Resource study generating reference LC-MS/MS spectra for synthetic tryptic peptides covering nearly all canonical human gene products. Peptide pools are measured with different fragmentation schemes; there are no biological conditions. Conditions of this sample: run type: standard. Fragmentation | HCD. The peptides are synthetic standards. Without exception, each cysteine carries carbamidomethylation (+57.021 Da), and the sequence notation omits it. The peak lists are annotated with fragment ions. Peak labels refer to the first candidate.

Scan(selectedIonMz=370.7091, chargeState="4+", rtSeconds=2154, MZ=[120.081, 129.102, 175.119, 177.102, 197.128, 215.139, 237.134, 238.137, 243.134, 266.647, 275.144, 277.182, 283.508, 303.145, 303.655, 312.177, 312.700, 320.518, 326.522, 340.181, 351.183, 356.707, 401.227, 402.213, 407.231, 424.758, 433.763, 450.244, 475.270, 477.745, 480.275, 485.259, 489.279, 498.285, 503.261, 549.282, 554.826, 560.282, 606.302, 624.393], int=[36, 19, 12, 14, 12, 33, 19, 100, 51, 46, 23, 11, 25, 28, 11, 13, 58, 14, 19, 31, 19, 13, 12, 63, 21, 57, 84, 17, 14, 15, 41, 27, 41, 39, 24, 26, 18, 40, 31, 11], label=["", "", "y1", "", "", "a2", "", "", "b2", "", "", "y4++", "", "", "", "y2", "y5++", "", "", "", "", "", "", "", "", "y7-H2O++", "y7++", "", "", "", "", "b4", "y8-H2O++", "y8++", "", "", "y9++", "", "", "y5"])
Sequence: LEELEELAKLHR
P(correct): 0.99
Also possible: nothing close
Formula: C65H110N18O21 | Error: -1.3 ppm | Residues whose order the peaks leave open: L1-E2, E6-L7, K9-L10